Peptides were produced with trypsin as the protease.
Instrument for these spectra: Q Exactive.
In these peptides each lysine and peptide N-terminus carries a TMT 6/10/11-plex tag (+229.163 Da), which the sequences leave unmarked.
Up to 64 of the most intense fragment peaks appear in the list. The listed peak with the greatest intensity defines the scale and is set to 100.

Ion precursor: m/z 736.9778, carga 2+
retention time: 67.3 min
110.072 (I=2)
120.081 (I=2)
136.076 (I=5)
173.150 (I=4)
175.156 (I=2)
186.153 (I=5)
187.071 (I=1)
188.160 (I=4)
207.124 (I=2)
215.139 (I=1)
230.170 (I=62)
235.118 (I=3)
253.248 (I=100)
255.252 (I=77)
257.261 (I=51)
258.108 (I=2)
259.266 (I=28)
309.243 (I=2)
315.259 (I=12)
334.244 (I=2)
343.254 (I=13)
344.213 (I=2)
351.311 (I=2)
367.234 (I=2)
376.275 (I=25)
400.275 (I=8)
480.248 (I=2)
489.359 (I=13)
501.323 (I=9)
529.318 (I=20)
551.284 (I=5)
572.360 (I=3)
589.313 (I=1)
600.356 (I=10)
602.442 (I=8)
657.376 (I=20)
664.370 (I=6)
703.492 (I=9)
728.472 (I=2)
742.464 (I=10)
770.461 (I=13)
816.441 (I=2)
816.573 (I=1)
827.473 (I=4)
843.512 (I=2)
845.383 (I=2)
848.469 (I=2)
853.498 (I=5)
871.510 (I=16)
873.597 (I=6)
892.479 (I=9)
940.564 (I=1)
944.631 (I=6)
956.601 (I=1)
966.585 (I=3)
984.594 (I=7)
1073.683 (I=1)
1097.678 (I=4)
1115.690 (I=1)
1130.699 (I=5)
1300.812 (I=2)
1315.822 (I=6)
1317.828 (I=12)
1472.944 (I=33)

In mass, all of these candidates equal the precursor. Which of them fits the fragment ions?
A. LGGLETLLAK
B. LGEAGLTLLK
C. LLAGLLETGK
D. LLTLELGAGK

It is B, LGEAGLTLLK.

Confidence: 99%
Assigned peaks: 230.17 intact tag | 258.11 internal GEA | 315.26 a1 | 343.25 b1 | 376.28 y1 | 400.28 b2 | 489.36 y2 | 501.32 a3 | 529.32 b3 | 572.36 a4 | 600.36 b4 | 602.44 y3 | 657.38 b5 | 703.49 y4 | 742.46 a6 | 770.46 b6 | 816.57 y5 | 843.51 a7 | 853.50 b7-H2O | 871.51 b7 | 873.60 y6 | 944.63 y7 | 956.60 a8 | 966.59 b8-H2O | 984.59 b8 | 1073.68 y8 | 1097.68 b9 | 1130.70 y9 | 1472.94 prec